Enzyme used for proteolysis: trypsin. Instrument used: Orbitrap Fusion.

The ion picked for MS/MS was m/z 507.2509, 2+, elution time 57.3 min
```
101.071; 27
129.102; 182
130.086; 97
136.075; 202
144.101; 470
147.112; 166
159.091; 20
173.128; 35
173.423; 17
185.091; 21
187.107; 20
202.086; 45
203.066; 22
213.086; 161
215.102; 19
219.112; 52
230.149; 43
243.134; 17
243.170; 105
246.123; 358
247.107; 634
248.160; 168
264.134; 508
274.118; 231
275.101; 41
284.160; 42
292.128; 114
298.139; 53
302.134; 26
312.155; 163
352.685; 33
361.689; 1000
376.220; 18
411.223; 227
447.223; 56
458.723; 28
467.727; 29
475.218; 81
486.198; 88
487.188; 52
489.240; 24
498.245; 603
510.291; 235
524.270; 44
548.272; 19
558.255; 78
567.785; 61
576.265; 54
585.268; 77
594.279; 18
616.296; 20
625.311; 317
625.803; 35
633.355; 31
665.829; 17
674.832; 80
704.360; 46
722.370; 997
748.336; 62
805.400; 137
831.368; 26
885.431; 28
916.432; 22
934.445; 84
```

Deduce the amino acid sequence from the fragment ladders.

The precursor's neutral mass is 1012.487 Da, given m/z 507.2509 and charge 2+.

From the C-terminus, the y series, with water plus one proton (19.018) as its origin:
y1 147.112: +128.094 = K
y2 248.160: +101.048 = T
y3 411.223: +163.063 = Y
y4 510.291: +99.068 = V
y6 722.370: +212.079 = a gap that could be D + P
y7 885.431: +163.061 = Y
The last y ion falls 128.06 short of MH+, which corresponds to Q

Putting the steps together: QY[212.079]VYTK. This is not a full sequence.

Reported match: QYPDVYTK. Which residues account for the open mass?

- PD: calculated 212.080, observed 212.079
The whole peptide comes to 1012.487 Da, against 1012.487 measured.

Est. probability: 0.99
Ions assigned: y1 at 147.112, y2 at 248.160, y3 at 411.223, y4 at 510.291, y6 at 722.370, y6^2 at 361.689, y7 at 885.431, b2 at 292.128, y1-H2O at 129.102, y1-NH3 at 130.086, y2-H2O at 230.149, y6-H2O at 704.360, y6-H2O^2 at 352.685, b2-H2O at 274.118, b2-NH3 at 275.101, b4-H2O at 486.198, b5-H2O at 585.268, a1 at 101.071, a2 at 264.134, precursor-H2O^2 at 498.245, PD-CO internal at 185.091, DV-CO internal at 187.107, PD internal at 213.086, DV internal at 215.102, PDV internal at 312.155, YPDV internal at 475.218, PDVYT internal at 576.265, Imm-Y at 136.075